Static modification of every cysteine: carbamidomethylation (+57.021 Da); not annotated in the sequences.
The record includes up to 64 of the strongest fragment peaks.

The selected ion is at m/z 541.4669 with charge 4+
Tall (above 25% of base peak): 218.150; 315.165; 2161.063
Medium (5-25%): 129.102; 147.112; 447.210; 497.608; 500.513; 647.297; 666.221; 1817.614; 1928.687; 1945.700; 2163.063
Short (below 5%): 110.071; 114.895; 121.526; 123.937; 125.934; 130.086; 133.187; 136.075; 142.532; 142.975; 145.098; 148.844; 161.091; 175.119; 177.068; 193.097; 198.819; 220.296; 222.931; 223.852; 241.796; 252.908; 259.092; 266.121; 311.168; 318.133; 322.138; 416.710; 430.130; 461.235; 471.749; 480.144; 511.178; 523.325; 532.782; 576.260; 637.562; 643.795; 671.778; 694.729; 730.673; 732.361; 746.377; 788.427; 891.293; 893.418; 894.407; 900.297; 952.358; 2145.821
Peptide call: KGTGDCSDEEVDGKADGADAK + a calcium ion in place of two protons (+37.947 Da) (site open) (0.40)
Neutral mass: 2161.838 Da
Annotation: 315.165 = y3-18; 218.150 = y2; 1945.700 = b19; 129.102 = y1-18; 1928.687 = b19-17; 147.112 = y1; 666.221 = b12^2+; 647.297 = y7; 416.710 = y9^2+; 461.235 = y5; 130.086 = y1-17; 576.260 = y6; 694.729 = b13^2+; 671.778 = y13^2+

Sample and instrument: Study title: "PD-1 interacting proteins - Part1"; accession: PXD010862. The biological source of the sample is Mus musculus. Sample details: material: CD4+ effector T cells; extract: Strep-Tactin affinity purification of PD-1 complexes. Proteolysis was carried out with trypsin. Measurements were performed with Orbitrap Fusion Lumos as the instrument. Fragments with a clear isotope pattern were recalculated as singly charged ions.